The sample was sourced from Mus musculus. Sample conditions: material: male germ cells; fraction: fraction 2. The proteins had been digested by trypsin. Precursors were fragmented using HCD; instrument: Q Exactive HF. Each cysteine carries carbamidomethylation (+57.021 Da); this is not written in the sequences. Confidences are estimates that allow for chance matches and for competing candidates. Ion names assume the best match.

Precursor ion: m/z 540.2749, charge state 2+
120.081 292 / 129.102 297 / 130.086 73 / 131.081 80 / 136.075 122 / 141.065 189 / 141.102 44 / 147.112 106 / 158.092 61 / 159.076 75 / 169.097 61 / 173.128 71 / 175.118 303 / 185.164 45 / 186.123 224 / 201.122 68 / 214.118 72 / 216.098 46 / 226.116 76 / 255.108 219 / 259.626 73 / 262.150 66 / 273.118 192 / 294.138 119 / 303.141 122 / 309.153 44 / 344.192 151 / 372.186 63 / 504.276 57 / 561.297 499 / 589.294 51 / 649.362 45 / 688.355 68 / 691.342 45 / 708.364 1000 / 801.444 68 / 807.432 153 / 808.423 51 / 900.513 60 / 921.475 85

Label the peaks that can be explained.
175.118: y1
504.276: y4
561.297: y5
708.364: y6
807.432: y7
921.475: y8
159.076: b2
273.118: b3
372.186: b4
158.092: y1-NH3
691.342: y6-NH3
141.065: b2-H2O
255.108: b3-H2O
131.081: a2
344.192: a4
173.128: int SL-CO
186.123: int NV-CO
201.122: int SL
214.118: int NV
216.098: int TN
120.081: imm. F

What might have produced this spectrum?
GTNVFGSLER
Confidence: firm, 99%

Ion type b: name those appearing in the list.
b2, b3 and b4.

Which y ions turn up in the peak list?
y1, y4, y5, y6, y7 and y8.

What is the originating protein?
Maternal embryonic leucine zipper kinase (Melk, Q61846), residues 515 to 524.